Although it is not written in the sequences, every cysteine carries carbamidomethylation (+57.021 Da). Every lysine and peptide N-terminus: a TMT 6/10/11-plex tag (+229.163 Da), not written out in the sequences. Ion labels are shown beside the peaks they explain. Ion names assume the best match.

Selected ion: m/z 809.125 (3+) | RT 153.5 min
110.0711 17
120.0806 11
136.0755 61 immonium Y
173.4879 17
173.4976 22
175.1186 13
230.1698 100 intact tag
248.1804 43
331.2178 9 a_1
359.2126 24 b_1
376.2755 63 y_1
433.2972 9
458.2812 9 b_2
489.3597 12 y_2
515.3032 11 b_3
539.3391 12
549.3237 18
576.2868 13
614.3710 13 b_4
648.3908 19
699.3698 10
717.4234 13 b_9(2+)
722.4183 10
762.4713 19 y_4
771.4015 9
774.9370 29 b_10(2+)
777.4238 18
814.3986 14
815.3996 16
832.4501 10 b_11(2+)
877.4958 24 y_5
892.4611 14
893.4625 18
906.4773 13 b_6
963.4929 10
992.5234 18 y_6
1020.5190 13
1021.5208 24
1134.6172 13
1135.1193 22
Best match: EVGVYEAVKDDSWLK [near certain, 99%]
Molecular formula: C103[13C]12H180N21[15N]3O32
Monoisotopic mass: 2424.3509 Da
Matched intensity: 53%
Bond coverage: 10 of 14
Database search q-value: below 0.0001
Stretches of unproven order: Y5-E6, A7-K9, S12-W13

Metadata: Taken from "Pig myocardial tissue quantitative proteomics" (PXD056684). In terms of species, the sample is from Sus scrofa domesticus. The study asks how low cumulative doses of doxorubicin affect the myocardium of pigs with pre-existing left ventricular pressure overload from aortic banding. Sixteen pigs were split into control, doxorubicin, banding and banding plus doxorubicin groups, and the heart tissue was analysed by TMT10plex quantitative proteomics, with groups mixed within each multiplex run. Recorded for this sample: strain: Large White; material: myocardial tissue. Enzyme used for proteolysis: trypsin. Fragment spectra were generated by HCD and measured on Orbitrap Fusion.